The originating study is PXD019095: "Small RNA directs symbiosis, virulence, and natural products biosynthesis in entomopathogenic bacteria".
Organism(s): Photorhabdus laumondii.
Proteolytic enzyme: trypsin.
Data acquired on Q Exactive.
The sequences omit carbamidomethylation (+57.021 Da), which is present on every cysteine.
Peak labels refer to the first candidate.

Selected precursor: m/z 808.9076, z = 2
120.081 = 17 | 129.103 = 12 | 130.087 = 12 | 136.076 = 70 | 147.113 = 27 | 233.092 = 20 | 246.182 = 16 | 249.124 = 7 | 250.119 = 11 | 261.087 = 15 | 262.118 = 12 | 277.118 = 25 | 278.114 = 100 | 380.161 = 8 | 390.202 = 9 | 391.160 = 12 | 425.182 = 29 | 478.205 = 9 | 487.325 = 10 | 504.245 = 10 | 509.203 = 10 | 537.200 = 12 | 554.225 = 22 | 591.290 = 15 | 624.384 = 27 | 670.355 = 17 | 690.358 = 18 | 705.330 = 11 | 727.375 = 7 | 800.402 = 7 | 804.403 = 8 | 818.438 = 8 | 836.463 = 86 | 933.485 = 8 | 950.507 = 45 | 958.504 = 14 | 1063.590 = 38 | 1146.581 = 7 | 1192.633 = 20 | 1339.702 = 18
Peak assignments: 147.113 y(1) +K, 246.182 y(2) +V, 487.325 y(4) +QL, 624.384 y(5) +H, 836.463 y(7) +PD, 950.507 y(8) +N, 1063.590 y(9) +L, 1192.633 y(10) +E, 1339.702 y(11) +F, 670.355 y(11) 2+, 727.375 y(12) 2+ +N, 278.114 b(2) +YN, 425.182 b(3) +F, 554.225 b(4) +E, 129.103 y(1)-H2O, 130.087 y(1)-NH3, 933.485 y(8)-NH3, 261.087 b(2)-NH3, 537.200 b(4)-NH3, 250.119 a(2), 800.402 parent-NH3 2+, 249.124 internal FE-CO, 262.118 internal NF, 277.118 internal FE, 390.202 internal FEL, 391.160 internal NFE, 478.205 internal PDHQ, 504.245 internal NFEL, 591.290 internal PDHQL, 690.358 internal PDHQLV, 120.081 immonium F, 136.076 immonium Y
Best match: YNFELNPDHQLVK - 99%
Modified residues: none | Formula: C74H109N19O22 | Calculated monoisotopic mass: 1615.7995 Da | Mass error: +0.7 ppm | Matched intensity: 90% | Protein match: Chaperone protein HtpG (htpG, Q7N0P4) | Organism: Photorhabdus laumondii | Measured neutral mass: 1615.801 Da | Residues the ladder does not order: P7-D8, Q10-L11